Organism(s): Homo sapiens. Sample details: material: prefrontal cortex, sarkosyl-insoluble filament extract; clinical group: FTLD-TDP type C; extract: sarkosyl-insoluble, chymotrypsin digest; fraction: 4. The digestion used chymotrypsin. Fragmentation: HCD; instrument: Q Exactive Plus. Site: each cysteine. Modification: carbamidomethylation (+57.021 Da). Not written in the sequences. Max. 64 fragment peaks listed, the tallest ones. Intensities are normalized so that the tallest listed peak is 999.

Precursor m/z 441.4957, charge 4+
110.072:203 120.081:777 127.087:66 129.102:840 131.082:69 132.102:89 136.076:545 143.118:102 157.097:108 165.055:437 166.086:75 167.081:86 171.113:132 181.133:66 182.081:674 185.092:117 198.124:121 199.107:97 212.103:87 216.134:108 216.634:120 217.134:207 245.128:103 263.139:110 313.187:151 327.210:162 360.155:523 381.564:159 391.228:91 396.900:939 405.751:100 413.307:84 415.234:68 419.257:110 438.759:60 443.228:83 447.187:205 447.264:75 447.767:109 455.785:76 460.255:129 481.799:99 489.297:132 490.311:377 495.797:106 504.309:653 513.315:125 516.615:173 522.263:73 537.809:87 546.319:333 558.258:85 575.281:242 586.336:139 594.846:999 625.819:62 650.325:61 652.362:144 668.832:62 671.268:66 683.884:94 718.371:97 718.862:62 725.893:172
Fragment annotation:
182.08	y1
489.30	y8 2+
546.32	y9 2+
594.85	y10 2+
396.90	y10 3+
652.36	y11 2+
725.89	y12 2+
516.62	y13 3+
216.13	b2
313.19	b3
157.10	b3 2+
460.26	b4
575.28	b5
537.81	y9-NH3 2+
586.34	y10-NH3 2+
198.12	b2-H2O
199.11	b2-NH3
443.23	b4-NH3
558.26	b5-NH3
143.12	int GI-CO
167.08	int SP-H2O
171.11	int GI
185.09	int SP
212.10	int PN
217.13	int PF-CO
245.13	int PF
360.16	int PFD
447.19	int SPFD
120.08	F immonium
136.08	Y immonium
Leading candidate: KSPFDPNNKRVKGIY (confidence 99%)
Calculated mass: 1761.9526 Da | Mass error: +0.6 ppm | Matched intensity: 60% | Cleavages seen: 7 of 14 | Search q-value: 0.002 | Protein match: Sarcosine dehydrogenase, mitochondrial (SARDH, Q9UL12) | Position in protein: 904-918 | Taxon: Homo sapiens | Precursor neutral mass: 1761.954 Da